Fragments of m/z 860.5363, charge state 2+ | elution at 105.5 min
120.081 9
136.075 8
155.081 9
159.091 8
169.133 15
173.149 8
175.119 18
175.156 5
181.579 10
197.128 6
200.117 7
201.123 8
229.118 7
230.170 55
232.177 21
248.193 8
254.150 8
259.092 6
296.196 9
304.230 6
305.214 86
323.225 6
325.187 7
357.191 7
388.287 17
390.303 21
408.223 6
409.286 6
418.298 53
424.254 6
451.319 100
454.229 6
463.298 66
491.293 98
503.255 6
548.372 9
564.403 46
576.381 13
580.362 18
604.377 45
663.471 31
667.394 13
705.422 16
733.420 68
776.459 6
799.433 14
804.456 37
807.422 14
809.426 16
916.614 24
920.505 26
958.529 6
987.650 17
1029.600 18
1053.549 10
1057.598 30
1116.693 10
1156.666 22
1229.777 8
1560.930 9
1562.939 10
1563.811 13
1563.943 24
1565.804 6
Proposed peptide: (tmtpro)-WIEAGPVVLK(tmtpro)
How sure: almost certain
Modifications: a TMTpro tag on the N-terminus and a TMTpro tag on K10 | Chemical formula: C70[13C]14H136N14[15N]4O19 | Mass error: +0.0 ppm | Share of listed intensity explained: 62% | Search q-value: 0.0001 | Protein's organism: Mus musculus | Order not shown by the fragments: G5-P6
Peak identities:
y1+ 451.319
y2+ 564.403
y3+ 663.471
y6+ 916.614
y7+ 987.650
y8+ 1116.693
y9+ 1229.777
b1+ 491.293
b2+ 604.377
b3+ 733.420
b4+ 804.456
b6+ 958.529
b7+ 1057.598
b8+ 1156.666
a1+ 463.298
a2+ 576.381
a3+ 705.422
a4+ 776.459
a7+ 1029.600
int(GP) 155.081
int(PV-CO) 169.133
int(PV) 197.128
int(GPV) 254.150
int(PVV) 296.196
int(AGPV) 325.187
imm. W 159.091
tag ion 305.214

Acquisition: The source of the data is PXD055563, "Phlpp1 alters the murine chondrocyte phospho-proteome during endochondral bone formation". The biological material was derived from Mus musculus. Conditions of this sample: material: chondrocytes; extract: total protein (unenriched); fraction: 04. The enzyme used for digestion was trypsin. Mass spectrometer: Orbitrap Fusion Lumos.